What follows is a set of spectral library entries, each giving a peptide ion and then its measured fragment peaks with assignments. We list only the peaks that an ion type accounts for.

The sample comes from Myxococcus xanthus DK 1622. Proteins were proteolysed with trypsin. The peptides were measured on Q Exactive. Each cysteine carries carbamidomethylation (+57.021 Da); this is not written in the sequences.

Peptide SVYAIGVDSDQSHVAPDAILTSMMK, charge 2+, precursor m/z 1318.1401
187.108	19 (b2),
263.140	13 (int VY),
278.152	24 (y2),
350.172	74 (b3),
393.213	14 (a4),
403.198	19 (b4-H2O),
409.194	17 (y3),
421.208	100 (b4),
496.227	37 (y4),
516.282	13 (b5-H2O),
573.302	20 (b6-H2O),
591.317	14 (b6),
597.272	44 (y5),
710.357	36 (y6),
894.481	23 (y8),
1106.558	74 (y10),
1177.599	67 (y11),
1178.600	76 (y11 13C),
1276.668	19 (y12),
1359.619	21 (b13),
1413.714	16 (y13),
1458.686	30 (b14),
1459.695	40 (b14 13C),
1529.716	40 (b15),
1530.728	58 (b15 13C),
1945.904	15 (y18),
1946.913	32 (y18 13C)
Est. probability: 99%

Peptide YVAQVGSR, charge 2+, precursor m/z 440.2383
72.082	38 (immonium V),
84.045	10 (immonium Q-NH3),
101.071	9 (immonium Q),
136.076	100 (immonium Y),
143.117	2 (int VA-CO),
171.112	2 (int VA),
175.119	13 (y1),
200.103	10 (int AQ),
235.144	77 (a2),
263.138	20 (b2),
319.172	10 (y3),
418.241	15 (y4),
529.275	3 (y5-NH3),
546.299	12 (y5),
617.337	72 (y6),
716.401	9 (y7)
Est. probability: 99%